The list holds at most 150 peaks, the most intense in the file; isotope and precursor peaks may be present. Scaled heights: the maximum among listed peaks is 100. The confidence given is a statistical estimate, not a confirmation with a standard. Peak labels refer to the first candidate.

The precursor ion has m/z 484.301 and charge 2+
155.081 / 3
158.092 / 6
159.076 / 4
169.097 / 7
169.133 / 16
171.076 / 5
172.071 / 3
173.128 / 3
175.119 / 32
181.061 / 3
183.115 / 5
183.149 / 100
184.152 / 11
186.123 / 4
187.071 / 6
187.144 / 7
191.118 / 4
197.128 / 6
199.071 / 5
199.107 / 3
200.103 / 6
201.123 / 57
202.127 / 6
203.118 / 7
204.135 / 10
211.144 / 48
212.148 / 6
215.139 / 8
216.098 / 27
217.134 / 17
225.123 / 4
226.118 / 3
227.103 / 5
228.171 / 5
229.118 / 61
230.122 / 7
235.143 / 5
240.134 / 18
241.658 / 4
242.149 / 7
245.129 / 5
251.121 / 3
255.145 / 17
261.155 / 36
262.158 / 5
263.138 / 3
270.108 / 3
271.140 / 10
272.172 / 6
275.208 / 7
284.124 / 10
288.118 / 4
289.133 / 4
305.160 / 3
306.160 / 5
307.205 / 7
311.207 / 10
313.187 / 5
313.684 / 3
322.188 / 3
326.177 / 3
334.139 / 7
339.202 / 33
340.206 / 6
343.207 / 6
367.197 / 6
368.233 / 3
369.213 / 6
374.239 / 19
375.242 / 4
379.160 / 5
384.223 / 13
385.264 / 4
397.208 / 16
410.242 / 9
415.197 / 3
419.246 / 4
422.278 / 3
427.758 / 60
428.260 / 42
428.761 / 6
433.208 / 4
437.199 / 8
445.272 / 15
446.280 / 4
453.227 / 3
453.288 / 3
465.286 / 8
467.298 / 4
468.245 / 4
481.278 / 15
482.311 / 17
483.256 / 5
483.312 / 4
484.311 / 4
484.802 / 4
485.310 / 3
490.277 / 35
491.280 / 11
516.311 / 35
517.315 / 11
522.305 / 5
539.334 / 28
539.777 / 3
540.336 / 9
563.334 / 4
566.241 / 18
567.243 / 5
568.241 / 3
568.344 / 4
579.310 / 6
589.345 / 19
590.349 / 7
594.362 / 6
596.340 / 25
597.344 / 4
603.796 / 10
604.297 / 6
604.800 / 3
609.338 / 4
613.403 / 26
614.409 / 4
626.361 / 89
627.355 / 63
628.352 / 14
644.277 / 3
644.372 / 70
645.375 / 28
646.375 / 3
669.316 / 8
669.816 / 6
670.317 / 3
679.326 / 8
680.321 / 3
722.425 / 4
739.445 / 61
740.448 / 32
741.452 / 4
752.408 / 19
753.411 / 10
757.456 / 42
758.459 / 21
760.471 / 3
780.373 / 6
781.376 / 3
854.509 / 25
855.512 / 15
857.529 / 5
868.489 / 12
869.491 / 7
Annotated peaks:
  204.135 y(2) +GK
  261.155 y(3) +G
  374.239 y(4) +I
  445.272 y(5) +A
  516.311 y(6) +A
  644.372 y(7) +Q
  757.456 y(8) +I
  854.509 y(9) +P
  427.758 y(9)++
  211.144 b(2) +IP
  594.362 b(6)
  186.123 y(2)-H2O
  419.246 y(9)-NH3++
  183.149 a(2)
  242.149 internal AIG
  271.140 internal QAA
  313.187 internal IQA
  339.202 internal PIQ
  384.223 internal IQAA
  410.242 internal PIQA
  481.278 internal PIQAA
  184.152 a(2) 13C
  212.148 b(2) 13C
  262.158 y(3) 13C
  340.206 internal PIQ 13C
  375.242 y(4) 13C
  428.260 y(9)++ 13C
  428.761 y(9)++ 13C2
  517.315 y(6) 13C
  645.375 y(7) 13C
  646.375 y(7) 13C2
  758.459 y(8) 13C
  855.512 y(9) 13C
Interpretation: IPIQAAIGGK (confidence 99%)
Calculated monoisotopic mass: 966.5862 Da
Backbone bonds with an ion: 8 of 9
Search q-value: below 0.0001
From protein: Elongation factor 4 (lepA, Q5LUS0)
Position in protein: 529-538
Organism: Ruegeria pomeroyi
Neutral mass: 966.587 Da

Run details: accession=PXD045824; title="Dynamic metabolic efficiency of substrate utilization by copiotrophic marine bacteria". The study covers Alteromonas macleodii and Ruegeria pomeroyi DSS-3. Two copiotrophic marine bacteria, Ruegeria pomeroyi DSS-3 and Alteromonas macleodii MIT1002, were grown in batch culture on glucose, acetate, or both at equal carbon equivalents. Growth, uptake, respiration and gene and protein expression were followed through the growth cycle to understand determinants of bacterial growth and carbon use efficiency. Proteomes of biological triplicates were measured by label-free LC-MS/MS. Conditions of this sample: strain: DSS-3; material: cells; medium: glucose + acetate. The peptides come from proteins digested with trypsin. Analysis was carried out on Orbitrap Fusion.